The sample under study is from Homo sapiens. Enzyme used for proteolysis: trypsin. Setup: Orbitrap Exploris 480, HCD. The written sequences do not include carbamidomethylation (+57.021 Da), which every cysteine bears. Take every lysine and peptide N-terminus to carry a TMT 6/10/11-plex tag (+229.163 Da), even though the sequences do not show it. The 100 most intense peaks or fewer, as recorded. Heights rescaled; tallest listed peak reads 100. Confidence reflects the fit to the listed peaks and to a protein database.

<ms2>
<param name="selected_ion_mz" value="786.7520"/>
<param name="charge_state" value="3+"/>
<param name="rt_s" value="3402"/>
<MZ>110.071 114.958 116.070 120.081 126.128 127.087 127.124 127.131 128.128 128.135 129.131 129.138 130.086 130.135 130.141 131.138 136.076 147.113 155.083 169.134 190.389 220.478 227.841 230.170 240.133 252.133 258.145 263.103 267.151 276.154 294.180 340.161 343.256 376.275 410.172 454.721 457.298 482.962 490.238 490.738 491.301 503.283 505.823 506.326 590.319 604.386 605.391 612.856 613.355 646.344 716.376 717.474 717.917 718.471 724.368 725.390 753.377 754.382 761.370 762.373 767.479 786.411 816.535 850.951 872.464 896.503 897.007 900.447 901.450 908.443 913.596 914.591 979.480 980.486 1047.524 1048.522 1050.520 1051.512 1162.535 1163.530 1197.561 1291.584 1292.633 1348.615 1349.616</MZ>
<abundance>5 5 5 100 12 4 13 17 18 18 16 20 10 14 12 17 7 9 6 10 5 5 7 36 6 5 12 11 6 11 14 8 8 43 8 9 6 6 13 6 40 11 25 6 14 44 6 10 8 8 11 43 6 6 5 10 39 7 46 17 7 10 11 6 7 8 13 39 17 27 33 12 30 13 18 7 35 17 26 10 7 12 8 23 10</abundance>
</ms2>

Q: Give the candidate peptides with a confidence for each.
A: LCSYFFDEGPPVLLDK
Confidence: 0.99
Other candidates: none found

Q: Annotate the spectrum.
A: y1 (376.275); y2 (491.301); y3 (604.386); y4 (717.474); y5 (816.535); y6 (913.596); y6²⁺ (457.298); y7²⁺ (505.823); b1 (343.256); b2 (503.283); b3 (590.319); b4 (753.377); b5 (900.447); b6 (1047.524); b7 (1162.535); b8 (1291.584); b9 (1348.615); y3-NH3²⁺ (294.180); GP-CO internal (127.087); GP internal (155.083); GPP internal (252.133); FD internal (263.103); FFD internal (410.172); immonium F (120.081); immonium Y (136.076); whole tag (230.170); reporter ion (126.128); reporter ion (127.124); reporter ion (127.131); reporter ion (128.128); reporter ion (128.135); reporter ion (129.131); reporter ion (129.138); reporter ion (130.135); reporter ion (130.141); reporter ion (131.138); y7²⁺ M+1 (506.326); y3 M+1 (605.391); b4 M+1 (754.382); b5 M+1 (901.450); y6 M+1 (914.591); b6 M+1 (1048.522); b7 M+1 (1163.530); b9 M+1 (1349.616)

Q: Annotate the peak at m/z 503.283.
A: It is b2 at m/z 503.283: the first 2 residues (LC), charge 1+.

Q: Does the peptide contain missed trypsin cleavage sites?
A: No site was missed.